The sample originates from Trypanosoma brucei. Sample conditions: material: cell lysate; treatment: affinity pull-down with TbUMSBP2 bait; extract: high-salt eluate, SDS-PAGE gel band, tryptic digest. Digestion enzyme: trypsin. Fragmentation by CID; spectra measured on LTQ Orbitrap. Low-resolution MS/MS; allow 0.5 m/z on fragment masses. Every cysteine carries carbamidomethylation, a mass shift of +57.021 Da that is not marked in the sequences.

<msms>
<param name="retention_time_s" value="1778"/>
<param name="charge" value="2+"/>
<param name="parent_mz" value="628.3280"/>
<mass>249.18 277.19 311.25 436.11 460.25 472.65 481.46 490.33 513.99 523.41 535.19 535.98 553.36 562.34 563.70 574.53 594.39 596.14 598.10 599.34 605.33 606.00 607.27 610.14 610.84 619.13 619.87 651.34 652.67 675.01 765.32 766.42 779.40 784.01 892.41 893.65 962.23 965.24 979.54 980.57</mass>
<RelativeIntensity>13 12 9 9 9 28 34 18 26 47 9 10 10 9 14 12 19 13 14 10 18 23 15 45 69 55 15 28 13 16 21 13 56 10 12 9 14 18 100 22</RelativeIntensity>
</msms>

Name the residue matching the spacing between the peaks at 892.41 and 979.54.
The gap equals 87.13 and corresponds to serine (S), which has a residue mass of 87.03.

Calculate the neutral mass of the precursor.
First m/z − 1.00728, then × 2: 1254.641 Da.

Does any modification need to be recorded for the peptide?
Nope.

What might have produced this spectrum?
LYSLQQSFNR - firm, 99%

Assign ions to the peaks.
436.11,y3
523.41,y4
651.34,y5
779.40,y6
892.41,y7
979.54,y8
490.33,y8++
277.19,b2
605.33,b5
481.46,y8-H2O++
249.18,a2
619.13,precursor-H2O++
980.57,y8 13C

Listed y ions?
y3, y4, y5, y6, y7 and y8.

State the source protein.
Peroxin-7 (Tb03.28C22.1010, Q57W97), residues 91 to 100.

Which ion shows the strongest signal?
What appears at m/z 979.54 is y8, namely the last 8 residues (SLQQSFNR), charge 1+.

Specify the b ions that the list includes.
b2 and b5.